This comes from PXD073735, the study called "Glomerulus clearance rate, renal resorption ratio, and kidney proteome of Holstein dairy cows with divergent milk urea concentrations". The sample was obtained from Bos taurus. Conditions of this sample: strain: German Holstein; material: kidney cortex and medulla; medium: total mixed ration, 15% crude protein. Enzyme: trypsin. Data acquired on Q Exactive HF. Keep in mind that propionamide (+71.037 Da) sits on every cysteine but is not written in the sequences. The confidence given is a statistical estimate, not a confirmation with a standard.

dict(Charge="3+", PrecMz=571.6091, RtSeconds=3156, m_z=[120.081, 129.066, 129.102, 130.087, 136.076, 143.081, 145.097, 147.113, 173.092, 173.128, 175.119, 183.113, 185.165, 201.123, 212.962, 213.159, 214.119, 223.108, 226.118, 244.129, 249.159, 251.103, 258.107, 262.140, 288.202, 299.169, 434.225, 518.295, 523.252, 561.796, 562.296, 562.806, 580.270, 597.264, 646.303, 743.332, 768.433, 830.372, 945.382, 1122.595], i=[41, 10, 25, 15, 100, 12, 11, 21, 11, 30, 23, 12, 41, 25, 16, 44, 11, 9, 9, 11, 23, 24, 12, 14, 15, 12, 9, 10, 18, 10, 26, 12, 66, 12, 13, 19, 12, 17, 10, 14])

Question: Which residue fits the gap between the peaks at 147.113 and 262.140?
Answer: The spacing comes out at 115.027. That corresponds to aspartate (D), residue mass 115.027.

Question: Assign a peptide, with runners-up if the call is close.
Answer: IVLGQEQDSYGGGFDK (prob. 99%)

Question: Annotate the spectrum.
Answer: immonium F = 120.081, y1-H2O = 129.102, y1-NH3 = 130.087, immonium Y = 136.076, y1 = 147.113, a2 = 185.165, b2 = 213.159, internal-SY-CO = 223.108, y2-H2O = 244.129, internal-SY = 251.103, internal-QE = 258.107, y2 = 262.140, internal-LGQ = 299.169, y5 = 523.252, y6 = 580.270, y7 = 743.332, b7 = 768.433, y8 = 830.372, y9 = 945.382